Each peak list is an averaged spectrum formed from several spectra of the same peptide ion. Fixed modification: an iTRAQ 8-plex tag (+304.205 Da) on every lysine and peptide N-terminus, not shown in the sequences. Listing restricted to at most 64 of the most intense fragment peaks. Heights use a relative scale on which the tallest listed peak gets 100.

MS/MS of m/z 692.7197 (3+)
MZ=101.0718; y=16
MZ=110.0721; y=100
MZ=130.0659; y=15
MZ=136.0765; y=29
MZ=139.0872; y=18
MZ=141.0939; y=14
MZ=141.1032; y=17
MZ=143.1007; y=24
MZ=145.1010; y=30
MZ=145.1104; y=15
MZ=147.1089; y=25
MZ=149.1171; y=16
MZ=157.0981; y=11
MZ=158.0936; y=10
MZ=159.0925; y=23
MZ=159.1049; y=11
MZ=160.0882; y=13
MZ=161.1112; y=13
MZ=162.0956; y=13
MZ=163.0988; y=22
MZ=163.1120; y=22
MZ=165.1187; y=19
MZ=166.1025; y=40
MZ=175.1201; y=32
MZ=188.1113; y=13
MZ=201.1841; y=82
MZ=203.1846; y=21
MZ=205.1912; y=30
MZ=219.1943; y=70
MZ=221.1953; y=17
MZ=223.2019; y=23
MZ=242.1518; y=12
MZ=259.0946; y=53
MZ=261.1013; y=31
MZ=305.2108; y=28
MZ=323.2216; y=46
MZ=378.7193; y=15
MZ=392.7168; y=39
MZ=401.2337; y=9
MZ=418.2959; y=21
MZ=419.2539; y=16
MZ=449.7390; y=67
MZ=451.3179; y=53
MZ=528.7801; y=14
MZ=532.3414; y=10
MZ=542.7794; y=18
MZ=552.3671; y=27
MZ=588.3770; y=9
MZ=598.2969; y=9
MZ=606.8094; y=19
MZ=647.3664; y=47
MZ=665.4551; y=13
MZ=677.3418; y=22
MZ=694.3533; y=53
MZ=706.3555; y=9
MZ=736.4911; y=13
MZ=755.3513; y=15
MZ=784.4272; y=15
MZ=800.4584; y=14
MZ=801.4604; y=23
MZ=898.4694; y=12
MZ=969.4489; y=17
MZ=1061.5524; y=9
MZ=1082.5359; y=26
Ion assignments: 110.0721 [imm(H)], 449.7390 [b5^2], 451.3179 [y1], 647.3664 [b3], 392.7168 [b4^2], 305.2108 [tag ion], 552.3671 [y2], 159.0925 [imm(W)], 606.8094 [b7^2], 542.7794 [b6^2], 101.0718 [imm(Q)], 419.2539 [b1], 784.4272 [b4], 665.4551 [y3], 736.4911 [y4], 898.4694 [b5], 532.3414 [b2], 598.2969 [b7-17^2], 706.3555 [b9^2]
Proposed peptide: NLDHNWQQALTK, very high
PTMs: only the fixed ones
Formula: C78[13C]14H146N26[15N]2O26
Matched intensity: 34%
Bond coverage: 11 of 11
Protein match: 23S rRNA 5-hydroxycytidine C2501 synthase (rlhA, P76104)
Location: 393-404

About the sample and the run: The sample was sourced from Escherichia coli. Ion dissociation was performed by HCD.